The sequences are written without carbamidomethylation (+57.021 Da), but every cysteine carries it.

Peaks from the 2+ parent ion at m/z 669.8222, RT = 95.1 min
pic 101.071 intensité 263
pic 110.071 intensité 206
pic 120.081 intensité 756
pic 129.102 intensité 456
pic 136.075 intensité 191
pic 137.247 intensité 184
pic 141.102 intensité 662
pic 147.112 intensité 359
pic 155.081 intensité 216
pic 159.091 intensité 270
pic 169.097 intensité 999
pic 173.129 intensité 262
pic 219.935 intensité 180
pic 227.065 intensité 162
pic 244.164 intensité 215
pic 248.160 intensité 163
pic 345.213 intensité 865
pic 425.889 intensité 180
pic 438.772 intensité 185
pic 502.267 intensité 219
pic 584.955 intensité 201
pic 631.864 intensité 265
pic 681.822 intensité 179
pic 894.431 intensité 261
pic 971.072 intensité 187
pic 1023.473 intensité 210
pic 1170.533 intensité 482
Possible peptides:
  PAFEEFCLPTK 99%
Mods: only the fixed ones
Mass error: -2.0 ppm
Share of listed intensity explained: 59%
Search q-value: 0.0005
Residues whose order the peaks leave open: P1-A2, E5-L8
Assigned peaks: imm. F (120.081); y1-H2O (129.102); a2 (141.102); y1 (147.112); b2 (169.097); y2 (248.160); y3 (345.213); y7 (894.431); y8 (1023.473); y9 (1170.533)

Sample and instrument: The sample comes from Mus musculus. Sample details: material: retina; genotype: Pde6b rd10 homozygous; health: retinitis pigmentosa model; time: postnatal day 38; setting: dark rearing to postnatal day 28, then cyclic light rearing for 9 days; sex: female. The digest was prepared with trypsin. The fragmentation method was HCD, and the measurements were made on Q Exactive.